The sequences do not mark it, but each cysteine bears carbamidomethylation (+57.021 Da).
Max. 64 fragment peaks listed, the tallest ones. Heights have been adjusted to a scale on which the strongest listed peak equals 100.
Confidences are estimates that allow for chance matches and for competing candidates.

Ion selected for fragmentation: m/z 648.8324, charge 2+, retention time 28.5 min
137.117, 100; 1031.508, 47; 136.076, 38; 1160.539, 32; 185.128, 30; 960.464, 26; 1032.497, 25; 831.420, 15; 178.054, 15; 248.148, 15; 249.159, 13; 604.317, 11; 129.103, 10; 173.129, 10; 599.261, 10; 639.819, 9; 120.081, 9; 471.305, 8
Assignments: 185.128 y1 | 831.420 y7 | 960.464 y8 | 1031.508 y9 | 1160.539 y10 | 248.148 b2-H2O | 639.819 parent-H2O++ | 120.081 imm. F
Rank 1: K(+8)EAESSPFVER(+10), near certain, 99%
Mods: a heavy SILAC label on K1 and a heavy SILAC label on R11
Calculated monoisotopic mass: 1295.6476 Da
Intensity explained: 43%
Backbone bonds with an ion: 5 of 10
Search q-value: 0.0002
Source protein: Endoplasmin (HSP90B1, P14625)
Stretches of unproven order: S5-E10

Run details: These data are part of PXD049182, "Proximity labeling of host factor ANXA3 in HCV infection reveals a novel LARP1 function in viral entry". The sample: organism: Homo sapiens; hepatitis C virus; strain: Huh7.5; material: cell lysate streptavidin pull-down; extract: biotinylated proteins, streptavidin enrichment, in-gel trypsin digest. Protease used: trypsin. The peptide ions were fragmented by HCD; the mass spectrometer was Q Exactive.